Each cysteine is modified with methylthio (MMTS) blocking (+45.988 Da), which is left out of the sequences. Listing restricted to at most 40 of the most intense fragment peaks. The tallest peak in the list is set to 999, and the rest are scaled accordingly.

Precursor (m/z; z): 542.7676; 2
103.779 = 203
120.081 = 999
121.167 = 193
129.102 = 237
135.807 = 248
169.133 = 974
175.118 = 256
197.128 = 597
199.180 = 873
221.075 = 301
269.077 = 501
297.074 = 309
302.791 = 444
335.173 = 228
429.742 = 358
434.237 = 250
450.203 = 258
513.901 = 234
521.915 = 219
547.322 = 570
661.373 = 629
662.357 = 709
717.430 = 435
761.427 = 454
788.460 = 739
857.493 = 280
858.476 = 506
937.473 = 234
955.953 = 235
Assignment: FCAGILSTAR
Conf.: 99%
PTMs: only the fixed ones | Calculated mass: 1083.5205 Da | Error: +0.1 ppm | Bond coverage: 6 of 9 | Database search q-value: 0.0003 | Taxon: Homo sapiens | Observed mass: 1083.521 Da | Stretches of unproven order: G4-I5, S7-A9
Identified fragments: 175.12 y1; 434.24 y4; 547.32 y5; 717.43 y7; 788.46 y8; 937.47 y9; 297.07 b2; 269.08 a2; 120.08 imm(F)

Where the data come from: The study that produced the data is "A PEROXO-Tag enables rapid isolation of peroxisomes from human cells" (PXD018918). Sample: Homo sapiens. Sample details: strain: HEK293T; material: whole-cell lysate; extract: none (whole-cell digest); pool: Control-PEROXO and HA-PEROXO cells combined, high pH fractionated. Protease used: trypsin. MS used: Q Exactive HF-X.